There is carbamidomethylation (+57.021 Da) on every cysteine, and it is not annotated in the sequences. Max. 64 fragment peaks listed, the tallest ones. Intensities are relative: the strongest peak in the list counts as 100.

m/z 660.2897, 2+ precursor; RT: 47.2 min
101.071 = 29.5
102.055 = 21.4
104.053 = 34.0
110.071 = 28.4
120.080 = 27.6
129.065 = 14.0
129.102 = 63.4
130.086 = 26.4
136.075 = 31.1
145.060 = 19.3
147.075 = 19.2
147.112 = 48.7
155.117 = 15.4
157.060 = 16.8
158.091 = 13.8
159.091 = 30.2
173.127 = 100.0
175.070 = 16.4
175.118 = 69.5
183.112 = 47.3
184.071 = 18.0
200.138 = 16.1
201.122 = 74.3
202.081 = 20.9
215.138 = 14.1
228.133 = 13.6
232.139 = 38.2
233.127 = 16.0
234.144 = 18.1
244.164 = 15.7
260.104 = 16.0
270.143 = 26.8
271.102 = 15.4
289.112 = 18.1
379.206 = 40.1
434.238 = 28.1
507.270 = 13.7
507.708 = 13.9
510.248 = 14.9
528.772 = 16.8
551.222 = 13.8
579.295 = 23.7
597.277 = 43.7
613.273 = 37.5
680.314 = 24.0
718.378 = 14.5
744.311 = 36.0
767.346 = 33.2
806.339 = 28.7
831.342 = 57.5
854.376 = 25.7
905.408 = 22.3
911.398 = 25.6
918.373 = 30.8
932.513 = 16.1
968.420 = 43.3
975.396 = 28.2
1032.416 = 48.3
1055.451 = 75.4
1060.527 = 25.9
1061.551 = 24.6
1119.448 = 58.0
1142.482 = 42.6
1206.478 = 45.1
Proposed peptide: ISSGGSSM(+15.99)SMFGR (confidence 80%); alternatively ISSGGSSMSM(+15.99)FGR (confidence 20%)
These differ only in where the modification sits.
Organism: Sparus aurata
Precursor neutral mass: 1318.565 Da
Peak identities (best match): 104.053 imm. M; 120.080 imm. F; 145.060 int. SG; 147.075 int. SS-CO; 157.060 int. SS-H2O; 158.091 y1-NH3; 173.127 a2; 175.070 int. SS; 175.118 y1; 183.112 b2-H2O; 184.071 int. SGG-H2O; 201.122 b2; 202.081 int. SGG; 232.139 y2; 270.143 b3-H2O; 289.112 int. SSGG; 379.206 y3; 507.708 y10-H2O++; 510.248 y4; 551.222 y11-H2O++; 597.277 y5; 680.314 y6-CH4SO; 744.311 y6; 767.346 y7-CH4SO; 831.342 y7; 854.376 y8-CH4SO; 911.398 y9-CH4SO; 918.373 y8; 968.420 y10-CH4SO; 975.396 y9; 1032.416 y10; 1055.451 y11-CH4SO; 1119.448 y11; 1142.482 y12-CH4SO; 1206.478 y12

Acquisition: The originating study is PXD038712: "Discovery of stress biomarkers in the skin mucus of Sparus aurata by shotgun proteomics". Sample organism: Sparus aurata. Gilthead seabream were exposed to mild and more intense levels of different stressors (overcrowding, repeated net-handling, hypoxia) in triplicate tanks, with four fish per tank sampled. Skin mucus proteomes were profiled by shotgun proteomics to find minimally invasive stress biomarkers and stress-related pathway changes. Recorded for this sample: material: skin mucus; treatment: hypoxia. Digestion was done with trypsin. Data acquired on Q Exactive.